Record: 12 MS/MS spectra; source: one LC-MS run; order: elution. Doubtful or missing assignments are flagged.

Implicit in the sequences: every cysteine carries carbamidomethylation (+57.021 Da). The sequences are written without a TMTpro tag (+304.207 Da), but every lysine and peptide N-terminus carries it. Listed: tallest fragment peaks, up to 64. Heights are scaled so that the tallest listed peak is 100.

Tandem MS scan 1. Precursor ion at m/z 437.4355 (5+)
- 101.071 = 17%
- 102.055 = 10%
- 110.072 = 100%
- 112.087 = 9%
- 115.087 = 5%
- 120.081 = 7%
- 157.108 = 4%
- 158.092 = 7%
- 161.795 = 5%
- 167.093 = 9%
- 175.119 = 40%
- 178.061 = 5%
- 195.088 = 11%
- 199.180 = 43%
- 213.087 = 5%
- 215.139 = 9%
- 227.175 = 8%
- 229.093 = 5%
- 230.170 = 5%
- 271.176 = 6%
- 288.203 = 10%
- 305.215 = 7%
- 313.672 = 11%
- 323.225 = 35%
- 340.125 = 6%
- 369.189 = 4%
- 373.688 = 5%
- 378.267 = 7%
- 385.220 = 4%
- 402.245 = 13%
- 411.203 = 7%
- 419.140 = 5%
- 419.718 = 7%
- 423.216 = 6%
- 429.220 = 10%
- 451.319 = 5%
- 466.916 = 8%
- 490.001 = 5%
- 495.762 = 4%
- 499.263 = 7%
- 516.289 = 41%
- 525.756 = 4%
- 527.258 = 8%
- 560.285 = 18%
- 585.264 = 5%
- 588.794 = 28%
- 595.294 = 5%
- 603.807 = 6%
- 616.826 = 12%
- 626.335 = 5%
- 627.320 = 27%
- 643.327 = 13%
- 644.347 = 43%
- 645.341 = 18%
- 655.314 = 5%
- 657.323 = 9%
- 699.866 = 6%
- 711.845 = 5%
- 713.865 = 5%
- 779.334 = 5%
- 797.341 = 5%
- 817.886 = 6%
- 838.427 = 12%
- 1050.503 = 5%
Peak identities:
101.071  imm. Q
102.055  imm. E
110.072  imm. H
112.087  imm. R-NH3
157.108  y1-H2O
158.092  y1-NH3
167.093  int GH-CO
175.119  y1
195.088  int GH
213.087  int PD
229.093  int NN
271.176  y2-NH3
288.203  y2
305.215  cleaved tag
369.189  int DRP
385.220  y3-NH3
402.245  y3
411.203  y7-NH3++
419.718  y7++
499.263  y4-NH3
516.289  y4
525.756  y9++
595.294  y10-NH3++
603.807  y10++
627.320  y5-NH3
644.347  y5
711.845  y12++
817.886  y14-H2O++
838.427  y7
1050.503  y9
Rank 1: LLETTDRPDGHQNNLR (99%)
Elemental formula: C85[13C]7H152N28[15N]2O31
Monoisotopic mass: 2182.1415 Da

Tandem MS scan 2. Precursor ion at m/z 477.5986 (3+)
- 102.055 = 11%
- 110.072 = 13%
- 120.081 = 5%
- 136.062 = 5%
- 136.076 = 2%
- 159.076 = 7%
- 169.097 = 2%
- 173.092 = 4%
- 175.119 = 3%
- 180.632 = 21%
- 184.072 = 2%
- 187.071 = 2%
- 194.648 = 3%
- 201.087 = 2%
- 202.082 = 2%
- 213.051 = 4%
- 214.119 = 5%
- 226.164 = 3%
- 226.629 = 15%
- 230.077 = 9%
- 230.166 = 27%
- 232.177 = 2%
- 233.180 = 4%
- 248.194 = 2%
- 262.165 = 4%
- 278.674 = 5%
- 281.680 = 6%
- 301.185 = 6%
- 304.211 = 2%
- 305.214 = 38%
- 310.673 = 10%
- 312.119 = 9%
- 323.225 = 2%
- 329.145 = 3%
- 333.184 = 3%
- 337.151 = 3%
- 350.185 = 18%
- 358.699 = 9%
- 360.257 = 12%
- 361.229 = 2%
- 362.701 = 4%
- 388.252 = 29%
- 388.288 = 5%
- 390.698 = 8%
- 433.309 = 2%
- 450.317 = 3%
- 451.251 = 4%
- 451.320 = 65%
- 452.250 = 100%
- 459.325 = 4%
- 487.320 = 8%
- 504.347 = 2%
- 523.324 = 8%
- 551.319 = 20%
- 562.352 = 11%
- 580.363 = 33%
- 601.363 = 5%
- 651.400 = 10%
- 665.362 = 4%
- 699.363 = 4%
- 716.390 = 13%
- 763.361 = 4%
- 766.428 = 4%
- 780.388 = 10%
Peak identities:
102.055  imm. E
159.076  int DA-CO
173.092  int AE-CO
187.071  int DA
201.087  int AE
202.082  int ND-CO
214.119  int VN
226.164  y1++
230.077  int ND
281.680  y2-H2O++
305.214  cleaved tag
329.145  int VND
433.309  y1-H2O
451.320  y1
452.250  b1
487.320  b2-CH4SO
523.324  a2
551.319  b2
562.352  y2-H2O
580.363  y2
601.363  b3-CH4SO
651.400  y3
665.362  b3
716.390  b4-CH4SO
763.361  b4-NH3
766.428  y4
780.388  b4
Rank 1: M(ox)VNDAEK (99%)
Elemental formula: C48[13C]14H105N11[15N]4O20S
Monoisotopic mass: 1429.7732 Da

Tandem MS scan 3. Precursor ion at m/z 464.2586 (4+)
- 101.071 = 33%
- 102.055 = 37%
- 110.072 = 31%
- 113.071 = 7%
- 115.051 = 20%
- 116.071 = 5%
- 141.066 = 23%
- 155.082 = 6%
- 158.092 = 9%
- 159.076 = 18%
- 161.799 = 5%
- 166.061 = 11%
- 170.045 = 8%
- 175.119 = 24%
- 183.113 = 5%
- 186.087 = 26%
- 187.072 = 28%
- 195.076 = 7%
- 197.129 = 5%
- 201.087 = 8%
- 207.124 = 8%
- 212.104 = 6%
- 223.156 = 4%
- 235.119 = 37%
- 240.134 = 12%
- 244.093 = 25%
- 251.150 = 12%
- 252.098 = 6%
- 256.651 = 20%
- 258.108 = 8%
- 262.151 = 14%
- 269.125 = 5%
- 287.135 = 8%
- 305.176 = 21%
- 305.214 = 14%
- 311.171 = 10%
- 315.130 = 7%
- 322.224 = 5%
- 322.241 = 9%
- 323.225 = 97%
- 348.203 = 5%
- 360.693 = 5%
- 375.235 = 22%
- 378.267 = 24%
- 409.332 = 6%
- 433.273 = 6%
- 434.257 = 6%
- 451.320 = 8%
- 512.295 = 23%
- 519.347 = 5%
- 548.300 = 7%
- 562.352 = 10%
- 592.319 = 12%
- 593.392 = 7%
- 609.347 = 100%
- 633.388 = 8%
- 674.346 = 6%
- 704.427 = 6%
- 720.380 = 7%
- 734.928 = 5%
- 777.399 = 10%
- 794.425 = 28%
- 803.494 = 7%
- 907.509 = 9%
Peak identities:
101.071  imm. Q
102.055  imm. E
110.072  imm. H
158.092  y1-NH3
175.119  y1
244.093  int GGE
256.651  y4++
258.108  int GEA
262.151  y2
305.176  y5++
305.214  cleaved tag
315.130  int GGEA
348.203  int PHL
360.693  y6-NH3++
375.235  y3
433.273  b2
512.295  y4
592.319  y5-NH3
609.347  y5
720.380  y6-NH3
777.399  y7-NH3
794.425  y7
907.509  y8
Rank 1: AGGEAGVTLGQPHLSR (99%)
Elemental formula: C73[13C]7H133N23[15N]2O25
Monoisotopic mass: 1853.0080 Da

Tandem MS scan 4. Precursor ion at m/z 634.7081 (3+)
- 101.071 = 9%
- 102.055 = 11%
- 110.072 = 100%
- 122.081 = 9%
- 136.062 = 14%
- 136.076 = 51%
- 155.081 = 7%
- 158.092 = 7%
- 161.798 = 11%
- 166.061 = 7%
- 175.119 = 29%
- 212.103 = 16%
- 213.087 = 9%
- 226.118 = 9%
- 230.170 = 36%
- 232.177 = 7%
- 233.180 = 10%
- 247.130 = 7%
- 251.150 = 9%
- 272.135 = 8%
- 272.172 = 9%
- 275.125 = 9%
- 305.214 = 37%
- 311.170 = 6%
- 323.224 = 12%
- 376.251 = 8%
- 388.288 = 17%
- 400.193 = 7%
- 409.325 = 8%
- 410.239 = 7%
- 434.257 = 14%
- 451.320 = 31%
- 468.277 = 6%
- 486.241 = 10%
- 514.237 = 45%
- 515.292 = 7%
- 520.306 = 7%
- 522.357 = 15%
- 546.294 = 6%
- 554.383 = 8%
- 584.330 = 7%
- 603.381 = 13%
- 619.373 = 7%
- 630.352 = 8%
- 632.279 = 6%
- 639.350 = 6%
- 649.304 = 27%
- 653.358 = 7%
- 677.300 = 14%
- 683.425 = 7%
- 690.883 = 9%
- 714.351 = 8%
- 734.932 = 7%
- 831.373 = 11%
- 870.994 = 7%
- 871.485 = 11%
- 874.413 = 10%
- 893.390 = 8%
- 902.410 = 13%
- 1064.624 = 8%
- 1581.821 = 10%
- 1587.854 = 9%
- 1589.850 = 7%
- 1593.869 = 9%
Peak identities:
102.055  imm. E
305.214  cleaved tag
434.257  b1
451.320  y1
522.357  y2
584.330  b5++
690.883  b8++
734.932  y9++
Rank 1: EGEKDAAAAK (90%)
Elemental formula: C64[13C]21H143N15[15N]6O26
Monoisotopic mass: 1901.1040 Da

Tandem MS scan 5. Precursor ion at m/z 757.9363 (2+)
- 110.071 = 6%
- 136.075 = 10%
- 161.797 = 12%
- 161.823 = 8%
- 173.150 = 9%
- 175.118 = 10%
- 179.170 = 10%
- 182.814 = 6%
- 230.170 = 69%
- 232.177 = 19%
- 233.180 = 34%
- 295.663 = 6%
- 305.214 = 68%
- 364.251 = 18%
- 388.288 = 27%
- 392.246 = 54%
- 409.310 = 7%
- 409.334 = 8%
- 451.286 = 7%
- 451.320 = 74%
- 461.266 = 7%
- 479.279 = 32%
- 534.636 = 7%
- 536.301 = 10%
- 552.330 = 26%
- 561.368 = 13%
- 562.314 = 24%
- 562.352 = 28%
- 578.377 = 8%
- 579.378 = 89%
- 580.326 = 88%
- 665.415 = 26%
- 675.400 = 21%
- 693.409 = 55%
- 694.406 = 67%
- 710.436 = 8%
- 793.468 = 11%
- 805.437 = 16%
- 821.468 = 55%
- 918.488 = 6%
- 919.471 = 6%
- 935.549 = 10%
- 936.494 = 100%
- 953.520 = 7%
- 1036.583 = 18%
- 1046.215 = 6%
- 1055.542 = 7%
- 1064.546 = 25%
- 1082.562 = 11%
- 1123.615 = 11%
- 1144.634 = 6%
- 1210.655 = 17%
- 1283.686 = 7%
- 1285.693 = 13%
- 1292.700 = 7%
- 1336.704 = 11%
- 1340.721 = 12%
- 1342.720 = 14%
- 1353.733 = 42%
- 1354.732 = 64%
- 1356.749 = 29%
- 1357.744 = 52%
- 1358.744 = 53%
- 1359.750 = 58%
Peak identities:
305.214  cleaved tag
364.251  a1
392.246  b1
451.286  a2
451.320  y1
461.266  b2-H2O
479.279  b2
552.330  a3
561.368  y2-H2O
562.314  y7++
562.352  y2-NH3
579.378  y2
580.326  b3
665.415  a4
675.400  b4-H2O
693.409  b4
694.406  y3
793.468  a5
805.437  y4-NH3
821.468  b5
918.488  b6-H2O
919.471  b6-NH3
935.549  y5
936.494  b6
1064.546  b7
Rank 1: SSTIQDQK (99%)
Elemental formula: C52[13C]14H113N13[15N]4O22
Monoisotopic mass: 1513.8597 Da

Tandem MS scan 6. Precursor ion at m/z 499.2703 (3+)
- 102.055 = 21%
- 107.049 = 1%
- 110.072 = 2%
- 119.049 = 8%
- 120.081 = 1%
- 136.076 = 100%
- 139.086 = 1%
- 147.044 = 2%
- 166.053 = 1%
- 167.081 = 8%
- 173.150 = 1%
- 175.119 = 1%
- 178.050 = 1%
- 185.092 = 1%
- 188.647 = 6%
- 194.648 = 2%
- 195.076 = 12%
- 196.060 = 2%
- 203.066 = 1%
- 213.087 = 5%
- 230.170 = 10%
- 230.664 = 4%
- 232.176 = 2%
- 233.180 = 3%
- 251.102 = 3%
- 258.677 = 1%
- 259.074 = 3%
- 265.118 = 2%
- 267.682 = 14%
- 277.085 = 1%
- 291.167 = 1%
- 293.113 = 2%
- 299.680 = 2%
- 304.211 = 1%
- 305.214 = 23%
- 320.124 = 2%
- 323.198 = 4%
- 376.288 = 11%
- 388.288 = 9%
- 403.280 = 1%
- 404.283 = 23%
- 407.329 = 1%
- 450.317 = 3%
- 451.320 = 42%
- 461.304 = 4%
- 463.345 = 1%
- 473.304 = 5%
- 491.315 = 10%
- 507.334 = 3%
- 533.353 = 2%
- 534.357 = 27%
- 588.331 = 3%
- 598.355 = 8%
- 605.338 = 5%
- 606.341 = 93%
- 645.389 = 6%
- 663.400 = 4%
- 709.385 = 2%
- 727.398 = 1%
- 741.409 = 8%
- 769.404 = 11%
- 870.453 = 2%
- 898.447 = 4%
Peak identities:
102.055  imm. E
136.076  imm. Y
203.066  int SD
259.074  int EM(ox)-H2O
265.118  int YE-CO
267.682  y2-CH4SO++
277.085  int EM(ox)
291.167  y2-NH3++
293.113  int YE
299.680  y2++
305.214  cleaved tag
376.288  a1
404.283  b1
451.320  y1
473.304  b2-H2O
491.315  b2
534.357  y2-CH4SO
588.331  b3-H2O
598.355  y2
606.341  b3
663.400  y3-CH4SO
709.385  y3-H2O
727.398  y3
741.409  a4
769.404  b4
870.453  a5
898.447  b5
Rank 1: VSDYEM(ox)K (99%)
Elemental formula: C53[13C]14H108N10[15N]4O21S
Monoisotopic mass: 1494.7885 Da

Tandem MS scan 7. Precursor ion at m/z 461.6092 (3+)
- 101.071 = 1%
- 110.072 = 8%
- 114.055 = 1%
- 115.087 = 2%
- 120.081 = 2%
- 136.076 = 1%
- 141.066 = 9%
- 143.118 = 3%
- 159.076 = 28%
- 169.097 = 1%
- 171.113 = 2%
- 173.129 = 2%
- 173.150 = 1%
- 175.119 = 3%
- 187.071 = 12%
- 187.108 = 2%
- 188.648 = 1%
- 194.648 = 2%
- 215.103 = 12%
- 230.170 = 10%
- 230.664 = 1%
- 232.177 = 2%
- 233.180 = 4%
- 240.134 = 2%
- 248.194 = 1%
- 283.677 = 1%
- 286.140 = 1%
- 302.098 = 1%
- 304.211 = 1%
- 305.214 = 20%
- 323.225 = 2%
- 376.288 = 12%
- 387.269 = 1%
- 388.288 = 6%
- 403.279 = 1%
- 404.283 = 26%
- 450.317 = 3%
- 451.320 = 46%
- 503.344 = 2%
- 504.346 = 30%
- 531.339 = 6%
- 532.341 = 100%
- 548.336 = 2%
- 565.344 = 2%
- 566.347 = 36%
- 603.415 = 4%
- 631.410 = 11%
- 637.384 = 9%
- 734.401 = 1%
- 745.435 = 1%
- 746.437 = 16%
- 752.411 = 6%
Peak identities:
143.118  int AV-CO
159.076  int DA-CO
171.113  int AV
187.071  int DA
187.108  int VD-CO
215.103  int VD
283.677  y2++
286.140  int AVD
302.098  int DAD
305.214  cleaved tag
376.288  a1
404.283  b1
451.320  y1
504.346  a3
532.341  b3
548.336  y2-H2O
566.347  y2
603.415  a4
631.410  b4
637.384  y3
734.401  y4-H2O
746.437  b5
752.411  y4
Rank 1: VGAVDADK (99%)
Elemental formula: C48[13C]14H105N11[15N]4O19
Monoisotopic mass: 1381.8062 Da

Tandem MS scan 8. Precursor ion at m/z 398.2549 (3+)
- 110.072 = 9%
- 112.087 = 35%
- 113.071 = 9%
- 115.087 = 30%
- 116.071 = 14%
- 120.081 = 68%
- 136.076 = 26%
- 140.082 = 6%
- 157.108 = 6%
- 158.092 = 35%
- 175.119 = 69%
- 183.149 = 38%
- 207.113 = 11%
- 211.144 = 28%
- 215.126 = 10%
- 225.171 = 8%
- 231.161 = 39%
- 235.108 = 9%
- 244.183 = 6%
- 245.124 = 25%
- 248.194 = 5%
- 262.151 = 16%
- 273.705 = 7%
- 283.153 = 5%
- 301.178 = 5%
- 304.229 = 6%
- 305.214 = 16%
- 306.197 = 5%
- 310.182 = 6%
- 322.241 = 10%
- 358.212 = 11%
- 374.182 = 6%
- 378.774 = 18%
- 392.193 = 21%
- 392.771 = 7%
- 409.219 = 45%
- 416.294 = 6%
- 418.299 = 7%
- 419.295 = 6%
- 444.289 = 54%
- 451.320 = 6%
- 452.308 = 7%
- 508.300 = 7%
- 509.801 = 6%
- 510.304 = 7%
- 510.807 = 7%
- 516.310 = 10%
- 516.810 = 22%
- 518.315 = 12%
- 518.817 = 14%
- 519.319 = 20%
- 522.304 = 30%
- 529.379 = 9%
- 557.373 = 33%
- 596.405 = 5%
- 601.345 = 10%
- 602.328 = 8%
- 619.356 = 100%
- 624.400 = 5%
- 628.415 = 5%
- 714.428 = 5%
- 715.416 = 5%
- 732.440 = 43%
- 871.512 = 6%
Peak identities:
112.087  imm. R-NH3
120.081  imm. F
157.108  y1-H2O
158.092  y1-NH3
175.119  y1
183.149  int IP-CO
207.113  int FS-CO
211.144  int IP
231.161  b1++
235.108  int FS
245.124  y2-NH3
262.151  y2
301.178  y5-H2O++
305.214  cleaved tag
310.182  y5++
358.212  y6-NH3++
392.193  y3-NH3
392.771  b4++
409.219  y3
522.304  y4
557.373  b2-NH3
601.345  y5-H2O
602.328  y5-NH3
619.356  y5
714.428  y6-H2O
715.416  y6-NH3
732.440  y6
Rank 1: RIPLFSR (35%); RLPLFSR (30%); RLPIFSR (30%)
Leucine and isoleucine cannot be told apart here.

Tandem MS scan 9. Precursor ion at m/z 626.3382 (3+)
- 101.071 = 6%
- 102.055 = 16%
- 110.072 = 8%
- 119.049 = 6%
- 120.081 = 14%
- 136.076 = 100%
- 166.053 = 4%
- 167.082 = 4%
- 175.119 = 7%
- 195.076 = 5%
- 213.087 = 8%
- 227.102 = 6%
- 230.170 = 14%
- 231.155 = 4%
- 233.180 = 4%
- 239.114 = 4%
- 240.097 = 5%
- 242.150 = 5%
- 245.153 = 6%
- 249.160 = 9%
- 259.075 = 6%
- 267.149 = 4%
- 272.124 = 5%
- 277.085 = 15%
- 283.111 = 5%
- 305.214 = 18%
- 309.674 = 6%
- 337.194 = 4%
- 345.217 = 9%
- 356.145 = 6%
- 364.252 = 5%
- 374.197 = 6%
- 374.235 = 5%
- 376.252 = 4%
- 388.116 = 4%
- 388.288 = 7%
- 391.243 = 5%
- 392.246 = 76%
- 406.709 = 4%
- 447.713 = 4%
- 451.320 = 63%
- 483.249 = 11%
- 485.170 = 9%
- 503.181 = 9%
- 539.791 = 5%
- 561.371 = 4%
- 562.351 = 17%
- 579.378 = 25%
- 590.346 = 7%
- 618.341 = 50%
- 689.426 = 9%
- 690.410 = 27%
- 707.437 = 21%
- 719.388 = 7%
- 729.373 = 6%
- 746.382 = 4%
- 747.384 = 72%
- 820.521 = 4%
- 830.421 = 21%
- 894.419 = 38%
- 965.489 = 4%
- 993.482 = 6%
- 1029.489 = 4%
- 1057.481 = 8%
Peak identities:
101.071  imm. Q
102.055  imm. E
136.076  imm. Y
227.102  int PE
242.150  int IQ
259.075  int EM(ox)-H2O
277.085  int EM(ox)
305.214  cleaved tag
356.145  int PEE
364.252  a1
392.246  b1
451.320  y1
503.181  int PEEM(ox)
561.371  y2-H2O
562.351  y2-NH3
579.378  y2
590.346  a3
618.341  b3
689.426  y3-H2O
690.410  y3-NH3
707.437  y3
719.388  a4
729.373  b4-H2O
747.384  b4
820.521  y4
830.421  b5-CH4SO
894.419  b5
993.482  b6-CH4SO
1029.489  a6
1057.481  b6
Rank 1: SPEEM(ox)YIQQK (99%)
Elemental formula: C70[13C]14H135N15[15N]4O26S
Monoisotopic mass: 1875.9897 Da

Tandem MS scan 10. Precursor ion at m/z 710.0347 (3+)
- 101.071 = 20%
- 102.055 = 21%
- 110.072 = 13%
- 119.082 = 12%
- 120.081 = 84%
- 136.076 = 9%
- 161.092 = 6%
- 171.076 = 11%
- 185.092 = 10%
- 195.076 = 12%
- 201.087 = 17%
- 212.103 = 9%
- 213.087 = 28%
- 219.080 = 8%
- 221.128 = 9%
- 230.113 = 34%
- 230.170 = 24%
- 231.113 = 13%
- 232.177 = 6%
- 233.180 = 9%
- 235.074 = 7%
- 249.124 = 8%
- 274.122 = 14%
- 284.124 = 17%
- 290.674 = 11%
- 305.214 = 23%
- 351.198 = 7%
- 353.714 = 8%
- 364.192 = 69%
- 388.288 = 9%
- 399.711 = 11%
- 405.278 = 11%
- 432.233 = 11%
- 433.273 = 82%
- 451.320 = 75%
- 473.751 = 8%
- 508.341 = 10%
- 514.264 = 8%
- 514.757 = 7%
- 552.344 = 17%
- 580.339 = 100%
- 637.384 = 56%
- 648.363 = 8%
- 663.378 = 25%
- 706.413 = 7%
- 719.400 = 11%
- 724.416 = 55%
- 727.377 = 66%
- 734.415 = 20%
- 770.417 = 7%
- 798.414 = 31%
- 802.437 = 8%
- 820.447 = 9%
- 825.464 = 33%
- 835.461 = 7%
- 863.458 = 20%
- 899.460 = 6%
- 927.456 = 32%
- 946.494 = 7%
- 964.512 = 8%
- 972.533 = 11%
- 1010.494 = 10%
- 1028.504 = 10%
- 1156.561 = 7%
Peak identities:
101.071  imm. Q
102.055  imm. E
120.081  imm. F
201.087  int AE
212.103  int TQ-H2O
219.080  int M(ox)A
221.128  int FT-CO
230.113  int TQ
231.113  int FT-H2O
249.124  int FT
305.214  cleaved tag
405.278  a1
433.273  b1
451.320  y1
552.344  a2
580.339  b2
637.384  y3
663.378  b3-CH4SO
724.416  y4
727.377  b3
734.415  b4-CH4SO
770.417  a4
798.414  b4
825.464  y5
863.458  b5-CH4SO
899.460  a5
927.456  b5
964.512  b6-CH4SO
972.533  y6
1010.494  b6-H2O
1028.504  b6
1156.561  b7
Rank 1: QFM(ox)AETQFTSGEK (99%)
Elemental formula: C81[13C]14H148N18[15N]4O30S
Monoisotopic mass: 2127.0804 Da

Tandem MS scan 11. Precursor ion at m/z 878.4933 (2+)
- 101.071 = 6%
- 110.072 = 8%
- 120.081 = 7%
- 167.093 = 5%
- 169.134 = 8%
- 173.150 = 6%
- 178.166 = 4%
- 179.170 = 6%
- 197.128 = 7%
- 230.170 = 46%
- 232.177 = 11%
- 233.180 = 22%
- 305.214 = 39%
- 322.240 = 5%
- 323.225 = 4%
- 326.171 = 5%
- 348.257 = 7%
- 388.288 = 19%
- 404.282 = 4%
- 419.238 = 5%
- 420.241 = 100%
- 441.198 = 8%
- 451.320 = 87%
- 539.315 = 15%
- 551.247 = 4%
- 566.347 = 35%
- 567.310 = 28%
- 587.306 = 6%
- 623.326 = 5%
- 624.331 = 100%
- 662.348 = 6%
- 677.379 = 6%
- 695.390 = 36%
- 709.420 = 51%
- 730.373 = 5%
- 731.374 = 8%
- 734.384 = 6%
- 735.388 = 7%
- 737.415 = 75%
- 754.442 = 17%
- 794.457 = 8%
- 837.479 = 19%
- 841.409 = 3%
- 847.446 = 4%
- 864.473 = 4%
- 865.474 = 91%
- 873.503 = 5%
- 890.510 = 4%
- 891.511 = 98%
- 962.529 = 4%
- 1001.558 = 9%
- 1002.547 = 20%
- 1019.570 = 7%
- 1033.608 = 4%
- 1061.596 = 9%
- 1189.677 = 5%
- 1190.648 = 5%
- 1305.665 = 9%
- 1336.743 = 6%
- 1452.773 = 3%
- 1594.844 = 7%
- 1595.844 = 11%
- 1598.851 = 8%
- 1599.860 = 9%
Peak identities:
101.071  imm. Q
120.081  imm. F
169.134  int PV-CO
197.128  int PV
305.214  cleaved tag
326.171  int PVE
420.241  b1
441.198  int PVED
451.320  y1
539.315  a2
566.347  y2
567.310  b2
624.331  b3
677.379  y3-H2O
695.390  y3
709.420  a4
737.415  b4
794.457  y4
837.479  a5
865.474  b5
873.503  y5-H2O
891.511  y5
962.529  b6
1001.558  y6-H2O
1002.547  y6-NH3
1019.570  y6
1061.596  b7
1189.677  y8
1190.648  b8
1305.665  b9
1336.743  y9
Rank 1: DFGIQPVEDK (99%)
Elemental formula: C67[13C]14H128N14[15N]4O24
Monoisotopic mass: 1754.9700 Da

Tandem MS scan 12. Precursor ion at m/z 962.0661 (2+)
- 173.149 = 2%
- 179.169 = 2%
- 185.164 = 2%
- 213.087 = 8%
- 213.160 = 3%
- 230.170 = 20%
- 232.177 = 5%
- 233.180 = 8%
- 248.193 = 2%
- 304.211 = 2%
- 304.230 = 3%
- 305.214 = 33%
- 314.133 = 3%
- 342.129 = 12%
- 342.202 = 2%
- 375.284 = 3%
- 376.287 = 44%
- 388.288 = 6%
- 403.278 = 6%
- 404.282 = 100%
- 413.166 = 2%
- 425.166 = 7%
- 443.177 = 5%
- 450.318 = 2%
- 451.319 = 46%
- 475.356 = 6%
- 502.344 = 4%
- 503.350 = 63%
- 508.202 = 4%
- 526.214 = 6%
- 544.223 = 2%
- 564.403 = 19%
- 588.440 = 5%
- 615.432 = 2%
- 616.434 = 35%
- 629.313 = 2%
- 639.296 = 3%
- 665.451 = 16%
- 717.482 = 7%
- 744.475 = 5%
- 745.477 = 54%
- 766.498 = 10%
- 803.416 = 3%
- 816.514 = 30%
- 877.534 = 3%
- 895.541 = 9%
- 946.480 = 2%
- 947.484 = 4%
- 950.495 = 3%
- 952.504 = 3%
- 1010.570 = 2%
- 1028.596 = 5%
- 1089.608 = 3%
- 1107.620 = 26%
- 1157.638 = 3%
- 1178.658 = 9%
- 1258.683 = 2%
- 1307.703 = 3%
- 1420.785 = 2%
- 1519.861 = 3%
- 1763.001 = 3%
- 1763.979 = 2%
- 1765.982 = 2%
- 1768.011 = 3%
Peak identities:
185.164  int VL-CO
213.087  int PD
213.160  int VL
305.214  cleaved tag
342.129  int PDE
342.202  int VLE
376.287  a1
404.282  b1
413.166  int EAPD
443.177  int PDET
451.319  y1
475.356  a2
503.350  b2
544.223  int PDETT
564.403  y2
588.440  a3
616.434  b3
665.451  y3
717.482  a4
745.477  b4
766.498  y4
816.514  b5
877.534  y5-H2O
895.541  y5
1010.570  y6
1028.596  b7
1089.608  y7-H2O
1107.620  y7
1157.638  b8
1178.658  y8
1258.683  b9
1307.703  y9
1420.785  y10
1519.861  y11
Rank 1: VVLEAPDETTLK (99%)
Elemental formula: C74[13C]14H149N15[15N]4O27
Monoisotopic mass: 1922.1221 Da

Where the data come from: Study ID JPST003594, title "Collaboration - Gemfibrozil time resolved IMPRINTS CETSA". organism=Homo sapiens. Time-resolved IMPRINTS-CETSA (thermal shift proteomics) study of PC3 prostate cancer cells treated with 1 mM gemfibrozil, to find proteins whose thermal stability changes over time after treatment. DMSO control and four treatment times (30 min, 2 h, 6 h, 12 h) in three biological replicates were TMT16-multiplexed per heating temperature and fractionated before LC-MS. Experimental condition: strain: PC3; fraction: 8. The digesting enzyme was trypsin. For these measurements the instrument was Q Exactive and fragmentation was done by HCD.